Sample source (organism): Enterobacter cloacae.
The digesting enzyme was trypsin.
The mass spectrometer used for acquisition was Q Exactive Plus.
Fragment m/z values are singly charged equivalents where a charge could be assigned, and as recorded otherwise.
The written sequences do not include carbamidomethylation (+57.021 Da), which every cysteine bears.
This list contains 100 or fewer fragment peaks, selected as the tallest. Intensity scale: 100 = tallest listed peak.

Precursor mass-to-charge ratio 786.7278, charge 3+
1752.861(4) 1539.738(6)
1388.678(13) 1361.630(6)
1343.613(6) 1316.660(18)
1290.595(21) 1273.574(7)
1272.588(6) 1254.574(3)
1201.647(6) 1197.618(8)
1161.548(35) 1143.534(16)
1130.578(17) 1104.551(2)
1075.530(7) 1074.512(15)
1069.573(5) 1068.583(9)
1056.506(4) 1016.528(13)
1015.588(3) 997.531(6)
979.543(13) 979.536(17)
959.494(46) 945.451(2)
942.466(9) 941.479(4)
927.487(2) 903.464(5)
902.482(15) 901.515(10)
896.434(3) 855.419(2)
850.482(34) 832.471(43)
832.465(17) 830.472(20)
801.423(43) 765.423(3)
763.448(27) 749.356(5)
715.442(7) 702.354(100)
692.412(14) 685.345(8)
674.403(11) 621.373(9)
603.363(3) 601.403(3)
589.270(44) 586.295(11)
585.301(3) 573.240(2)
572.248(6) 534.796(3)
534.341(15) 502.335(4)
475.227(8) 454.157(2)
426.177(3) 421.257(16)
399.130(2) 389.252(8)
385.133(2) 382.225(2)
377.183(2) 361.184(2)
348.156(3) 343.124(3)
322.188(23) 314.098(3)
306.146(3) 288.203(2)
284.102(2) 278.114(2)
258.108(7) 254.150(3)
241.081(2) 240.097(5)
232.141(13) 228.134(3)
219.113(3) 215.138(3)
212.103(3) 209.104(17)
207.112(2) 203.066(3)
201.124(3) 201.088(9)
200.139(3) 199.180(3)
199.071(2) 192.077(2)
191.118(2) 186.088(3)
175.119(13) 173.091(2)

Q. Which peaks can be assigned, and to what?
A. y1+ +R = 175.119; y2+ +G = 232.141; y3+ +E = 361.184; y4+ +N = 475.227; y5+ +N = 589.270; y6+ +I = 702.354; y7+ +V = 801.423; y9+ +GT = 959.494; y10+ +D = 1074.512; y11+ +S = 1161.548; y12+ +E = 1290.595; y13+ +A = 1361.630; b2+ +AH = 209.104; b3+ +L = 322.188; b4+ +V = 421.257; b5+ +L = 534.341; b6+ +S = 621.373; b7+ +A = 692.412; b8+ +A = 763.448; b8++ = 382.225; b9+ +S = 850.482; b11+ +FA = 1068.583; b11++ = 534.796; b12+ +E = 1197.618; y5-NH3+ = 572.248; y9-H2O+ = 941.479; y10-H2O+ = 1056.506; y11-H2O+ = 1143.534; y12-H2O+ = 1272.588; y12-NH3+ = 1273.574; y13-H2O+ = 1343.613; b6-H2O+ = 603.363; b7-H2O+ = 674.403; b9-H2O+ = 832.465; b10-H2O+ = 979.536; b16-H2O+ = 1539.738; internal AE-CO = 173.091; internal FA-CO = 191.118; internal IN-CO = 200.139; internal AE = 201.088; internal LS = 201.124; internal SD = 203.066; internal FA = 219.113; internal IN = 228.134; internal ASF = 306.146; internal FAE = 348.156; internal AASF = 377.183

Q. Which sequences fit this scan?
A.
  AHLVLSAASFAESDGTVINNEGR: secure

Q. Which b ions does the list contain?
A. b2, b3, b4, b5, b6, b7, b8, b9, b11 and b12.

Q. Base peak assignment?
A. The annotation at m/z 702.354 is y6+, which stands for the last 6 residues (INNEGR), charge 1+.

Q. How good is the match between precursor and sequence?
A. Since the calculated m/z is 786.7277, the error works out to +0.2 ppm.

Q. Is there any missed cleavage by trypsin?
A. No missed cleavages.